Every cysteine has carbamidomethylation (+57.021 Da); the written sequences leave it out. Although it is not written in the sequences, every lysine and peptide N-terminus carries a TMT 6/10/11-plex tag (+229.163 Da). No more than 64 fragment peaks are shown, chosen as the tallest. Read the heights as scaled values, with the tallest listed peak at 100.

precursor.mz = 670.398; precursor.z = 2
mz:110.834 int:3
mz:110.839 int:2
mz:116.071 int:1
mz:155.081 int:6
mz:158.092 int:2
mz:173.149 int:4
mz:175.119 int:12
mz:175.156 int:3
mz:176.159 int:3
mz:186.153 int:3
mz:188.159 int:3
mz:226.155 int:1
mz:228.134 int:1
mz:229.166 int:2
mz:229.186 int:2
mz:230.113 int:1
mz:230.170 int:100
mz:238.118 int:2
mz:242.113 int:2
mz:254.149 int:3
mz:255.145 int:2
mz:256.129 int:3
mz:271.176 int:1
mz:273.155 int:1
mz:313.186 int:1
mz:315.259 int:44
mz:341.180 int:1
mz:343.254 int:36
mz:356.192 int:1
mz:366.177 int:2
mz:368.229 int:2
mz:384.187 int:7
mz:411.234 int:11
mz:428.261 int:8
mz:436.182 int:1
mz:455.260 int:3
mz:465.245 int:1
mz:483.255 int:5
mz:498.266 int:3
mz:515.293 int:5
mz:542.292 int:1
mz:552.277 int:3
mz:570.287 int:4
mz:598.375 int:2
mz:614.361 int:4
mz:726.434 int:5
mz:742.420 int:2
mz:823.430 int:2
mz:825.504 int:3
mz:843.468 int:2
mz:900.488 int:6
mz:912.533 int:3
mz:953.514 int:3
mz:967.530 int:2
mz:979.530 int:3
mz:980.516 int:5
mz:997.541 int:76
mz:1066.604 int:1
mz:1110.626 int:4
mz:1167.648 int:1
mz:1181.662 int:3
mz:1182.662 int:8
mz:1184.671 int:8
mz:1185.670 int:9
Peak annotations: 175.119: y1 +R, 428.261: y4 +PGV, 515.293: y5 +S, 614.361: y6 +V, 742.420: y7 +Q, 843.468: y8 +T, 900.488: y9 +G, 997.541: y10 +P, 343.254: b1 +I, 598.375: b4 +PGT, 726.434: b5 +Q, 825.504: b6 +V, 912.533: b7 +S, 1066.604: b9 +PG, 158.092: y1-NH3, 411.234: y4-NH3, 498.266: y5-NH3, 979.530: y10-H2O, 980.516: y10-NH3, 315.259: a1, 155.081: internal PG, 228.134: internal QV, 230.113: internal TQ, 238.118: internal PGT-H2O, 242.113: internal SPG, 254.149: internal PGV, 256.129: internal PGT, 341.180: internal VSPG, 384.187: internal PGTQ, 483.255: internal PGTQV, 570.287: internal PGTQVS, 230.170: whole tag
Candidate: IPGTQVSPGVR (confidence 99%)
Mods: only the fixed ones
Calculated mass: 1338.7822 Da
Share of listed intensity explained: 81%
Bond coverage: 9 of 10
Protein: Integrin subunit alpha L (Itgal, F1LP44)
Organism: Rattus norvegicus
Measured neutral mass: 1338.781 Da

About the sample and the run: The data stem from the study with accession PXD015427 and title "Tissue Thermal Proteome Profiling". Taxonomy: Rattus norvegicus. Enzyme: trypsin. How were the spectra acquired? On Q Exactive, using HCD.